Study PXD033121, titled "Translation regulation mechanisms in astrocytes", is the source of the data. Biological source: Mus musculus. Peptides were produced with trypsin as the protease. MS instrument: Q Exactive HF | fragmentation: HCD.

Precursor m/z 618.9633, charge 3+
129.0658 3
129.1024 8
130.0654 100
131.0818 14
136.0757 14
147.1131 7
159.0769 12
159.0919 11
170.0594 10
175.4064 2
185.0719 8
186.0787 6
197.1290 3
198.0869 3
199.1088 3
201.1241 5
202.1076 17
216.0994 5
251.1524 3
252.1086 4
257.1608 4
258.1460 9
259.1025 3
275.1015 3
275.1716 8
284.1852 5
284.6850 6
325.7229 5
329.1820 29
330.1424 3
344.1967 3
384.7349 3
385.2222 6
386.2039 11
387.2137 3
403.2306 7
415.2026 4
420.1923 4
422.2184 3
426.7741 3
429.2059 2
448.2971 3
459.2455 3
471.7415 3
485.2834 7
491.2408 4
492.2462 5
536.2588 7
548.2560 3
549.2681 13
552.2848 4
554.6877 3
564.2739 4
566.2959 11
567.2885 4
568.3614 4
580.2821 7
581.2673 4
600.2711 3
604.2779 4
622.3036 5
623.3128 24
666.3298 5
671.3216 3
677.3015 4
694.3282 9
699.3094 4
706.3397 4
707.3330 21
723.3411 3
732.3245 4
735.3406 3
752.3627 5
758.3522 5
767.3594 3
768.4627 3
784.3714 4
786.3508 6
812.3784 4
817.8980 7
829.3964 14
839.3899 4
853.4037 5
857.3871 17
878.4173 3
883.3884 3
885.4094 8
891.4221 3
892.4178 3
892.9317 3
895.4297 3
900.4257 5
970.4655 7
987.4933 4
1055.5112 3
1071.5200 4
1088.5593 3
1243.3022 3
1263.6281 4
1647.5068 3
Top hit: ASGNIHNYLTW(diox)YQQK
Match confidence: 0.90
Modifications: dioxidation on W11
Calculated monoisotopic mass: 1853.8697 Da
Error: -0.9 ppm
Cleavages seen: 13 of 14
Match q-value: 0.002
Source protein: LC protein (LC, A0A0C6EL31)
Peaks accounted for: 147.1131 y1, 275.1716 y2, 403.2306 y3, 566.2959 y4, 784.3714 y5, 885.4094 y6, 892.4178 y14²⁺, 159.0769 b2, 216.0994 b3, 330.1424 b4, 580.2821 b6, 694.3282 b7, 857.3871 b8, 429.2059 b8²⁺, 970.4655 b9, 1071.5200 b10, 536.2588 b10²⁺, 129.1024 y1-H2O, 257.1608 y2-H2O, 258.1460 y2-NH3, 385.2222 y3-H2O, 386.2039 y3-NH3, 549.2681 y4-NH3, 491.2408 y7-NH3²⁺, 198.0869 b3-H2O, 677.3015 b7-NH3, 839.3899 b8-H2O, 420.1923 b8-H2O²⁺, 131.0818 a2, 666.3298 a7, 829.3964 a8, 259.1025 int. SGN, 422.2184 int. GNIH, 492.2462 int. NYLT, 136.0757 Y immonium, 159.0919 W immonium